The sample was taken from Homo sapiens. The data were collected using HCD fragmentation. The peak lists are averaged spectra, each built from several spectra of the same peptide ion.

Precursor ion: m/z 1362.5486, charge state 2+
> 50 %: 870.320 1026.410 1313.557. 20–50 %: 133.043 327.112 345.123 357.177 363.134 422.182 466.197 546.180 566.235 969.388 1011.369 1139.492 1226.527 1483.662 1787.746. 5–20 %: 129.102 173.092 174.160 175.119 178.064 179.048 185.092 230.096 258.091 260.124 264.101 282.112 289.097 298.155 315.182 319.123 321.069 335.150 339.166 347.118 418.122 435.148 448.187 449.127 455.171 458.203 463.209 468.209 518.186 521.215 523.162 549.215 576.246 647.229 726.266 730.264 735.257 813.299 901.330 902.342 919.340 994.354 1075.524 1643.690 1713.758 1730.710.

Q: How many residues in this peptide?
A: 28 residues.

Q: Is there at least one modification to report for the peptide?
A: Yes, the following: carbamidomethylation on C3, carbamidomethylation on C8, carbamidomethylation on C13, carbamidomethylation on C23 and carbamidomethylation on C27.

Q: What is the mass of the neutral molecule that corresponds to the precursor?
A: 2723.083 Da, obtained as 2 × (m/z − 1.00728).

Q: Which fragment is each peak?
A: y1 +R (175.119), y2 +C(cam) (335.150), y3 +S (422.182), y5 +GS (566.235), y6 +C(cam) (726.266), y7 +S (813.299), y8 +G (870.320), y9 +V (969.388), y10 +G (1026.410), y11 +L (1139.492), y12 +S (1226.527), y13 +S (1313.557), y15 +GI (1483.662), y16 +C(cam) (1643.690), y18 +GS (1787.746), b3 +TTC(cam) (363.134), b2-H2O (185.092), b3-H2O (345.123), b10-H2O (919.340), imm C(cam) (133.043)

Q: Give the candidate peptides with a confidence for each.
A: TTC(cam)GGGSC(cam)GVGSC(cam)GISSLGVGSC(cam)GSSC(cam)R, high, 99%

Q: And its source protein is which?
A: Keratin, type II cuticular Hb1 (KRT81, Q14533), residues 476 to 503.

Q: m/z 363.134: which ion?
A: That's b3 at m/z 363.134, in other words the first 3 residues (TTC), charge 1+.

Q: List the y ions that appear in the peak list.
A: y1, y2, y3, y5, y6, y7, y8, y9, y10, y11, y12, y13, y15, y16 and y18.